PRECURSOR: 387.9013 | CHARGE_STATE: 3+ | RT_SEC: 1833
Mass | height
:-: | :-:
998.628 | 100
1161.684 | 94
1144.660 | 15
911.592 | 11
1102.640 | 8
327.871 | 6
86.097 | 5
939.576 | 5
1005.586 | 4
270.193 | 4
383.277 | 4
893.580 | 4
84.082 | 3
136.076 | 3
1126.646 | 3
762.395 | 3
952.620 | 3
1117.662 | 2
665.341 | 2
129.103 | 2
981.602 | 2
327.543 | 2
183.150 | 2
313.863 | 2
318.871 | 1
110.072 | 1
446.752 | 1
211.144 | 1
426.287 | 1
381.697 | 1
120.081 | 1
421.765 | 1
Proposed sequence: RLLPTRRSY
Match probability: 0.90
Modified residues: none | Monoisotopic mass: 1160.6778 Da | Backbone bonds with an ion: 4 of 8 | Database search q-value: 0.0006 | Observed mass: 1160.682 Da | Residues whose order the peaks leave open: P4-R7, S8-Y9
Peak identities:
1161.684: precursor
86.097: imm L/I
1005.586: y8
270.193: b2
383.277: b3
893.580: b7
136.076: imm Y
762.395: y6-NH3
665.341: y5-NH3
446.752: y7 2+
381.697: y6-NH3 2+

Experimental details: The origin of the sample is Homo sapiens. Sample details: extract: MHC class I immunoprecipitated peptides. Which protease was used? None; the peptides were measured undigested. Run on orbitrap.